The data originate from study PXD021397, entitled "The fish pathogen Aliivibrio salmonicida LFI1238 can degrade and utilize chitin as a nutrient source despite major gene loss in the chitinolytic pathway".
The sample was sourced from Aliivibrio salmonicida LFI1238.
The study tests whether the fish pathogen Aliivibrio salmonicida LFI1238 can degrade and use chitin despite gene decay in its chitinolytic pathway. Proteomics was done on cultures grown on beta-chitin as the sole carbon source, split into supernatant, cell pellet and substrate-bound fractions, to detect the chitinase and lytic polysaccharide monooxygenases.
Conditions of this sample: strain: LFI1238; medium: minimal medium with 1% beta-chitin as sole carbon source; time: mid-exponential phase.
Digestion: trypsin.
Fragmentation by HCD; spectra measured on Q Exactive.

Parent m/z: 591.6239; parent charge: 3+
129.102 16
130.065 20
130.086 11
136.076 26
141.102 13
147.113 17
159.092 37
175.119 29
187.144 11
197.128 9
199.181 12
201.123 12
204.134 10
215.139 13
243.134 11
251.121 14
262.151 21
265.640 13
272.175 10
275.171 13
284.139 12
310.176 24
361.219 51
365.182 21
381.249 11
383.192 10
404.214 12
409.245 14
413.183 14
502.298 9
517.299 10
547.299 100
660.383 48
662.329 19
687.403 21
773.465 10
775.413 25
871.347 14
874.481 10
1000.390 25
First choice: APWEEEEEIIWVSR
P(correct): 99%
Modifications: none
Calculated monoisotopic mass: 1771.8417 Da
Share of listed intensity explained: 53%
Backbone bonds with an ion: 7 of 13
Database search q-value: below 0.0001
Source protein: Dual-action ribosomal maturation protein DarP (darP, B6EM95)
Position in protein: 11-24
Species: Aliivibrio salmonicida
Precursor neutral mass: 1771.850 Da
Peaks accounted for:
129.102 16 n/a
130.065 20 n/a
130.086 11 n/a
136.076 26 n/a
141.102 13 a(2)
147.113 17 n/a
159.092 37 W immonium
175.119 29 y(1)
187.144 11 n/a
197.128 9 n/a
199.181 12 n/a
201.123 12 n/a
204.134 10 n/a
215.139 13 EI-CO internal
243.134 11 EI internal
251.121 14 n/a
262.151 21 y(2)
265.640 13 y(4)-NH3²⁺
272.175 10 n/a
275.171 13 n/a
284.139 12 PW internal
310.176 24 n/a
361.219 51 y(3)
365.182 21 n/a
381.249 11 n/a
383.192 10 n/a
404.214 12 n/a
409.245 14 n/a
413.183 14 PWE internal
502.298 9 n/a
517.299 10 n/a
547.299 100 y(4)
660.383 48 y(5)
662.329 19 n/a
687.403 21 n/a
773.465 10 y(6)
775.413 25 n/a
871.347 14 b(7)
874.481 10 n/a
1000.390 25 b(8)